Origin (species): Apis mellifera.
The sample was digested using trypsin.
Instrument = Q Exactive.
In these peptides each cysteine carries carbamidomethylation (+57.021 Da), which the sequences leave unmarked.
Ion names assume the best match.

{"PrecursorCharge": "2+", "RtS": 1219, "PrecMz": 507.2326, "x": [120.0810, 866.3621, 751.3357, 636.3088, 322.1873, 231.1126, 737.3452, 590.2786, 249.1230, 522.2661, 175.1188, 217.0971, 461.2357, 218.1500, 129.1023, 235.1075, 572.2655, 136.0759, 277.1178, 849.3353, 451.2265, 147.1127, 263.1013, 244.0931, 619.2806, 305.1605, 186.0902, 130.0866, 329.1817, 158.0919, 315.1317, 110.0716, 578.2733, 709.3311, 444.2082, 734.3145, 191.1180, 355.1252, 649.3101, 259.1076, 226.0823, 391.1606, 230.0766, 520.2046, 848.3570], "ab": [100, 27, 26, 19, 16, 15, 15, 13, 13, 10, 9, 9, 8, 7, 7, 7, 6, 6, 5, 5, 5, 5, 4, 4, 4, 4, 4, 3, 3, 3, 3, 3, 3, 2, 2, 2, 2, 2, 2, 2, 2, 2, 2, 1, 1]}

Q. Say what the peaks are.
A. y1 at 147.1127 | y2 at 218.1500 | y4 at 461.2357 | y5 at 590.2786 | y6 at 737.3452 | b2 at 277.1178 | y1-H2O at 129.1023 | y1-NH3 at 130.0866 | y3-H2O at 329.1817 | y4-NH3 at 444.2082 | y5-H2O at 572.2655 | b2-H2O at 259.1076 | b7-H2O at 849.3353 | a2 at 249.1230 | internal EN-H2O at 226.0823 | internal EN at 244.0931 | internal NEA at 315.1317 | internal FEN at 391.1606 | internal FENE at 520.2046 | imm(F) at 120.0810

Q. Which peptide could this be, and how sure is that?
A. EFFENEAK (0.99)
Probable co-eluting peptide: FDDNAEFR, charge 2, m/z 507.22; its peaks: y1 at 175.1188 | b2 at 263.1013 | y2 at 322.1873 | y3 at 451.2265 | y4 at 522.2661 | y5 at 636.3088 | y6 at 751.3357 | y7 at 866.3621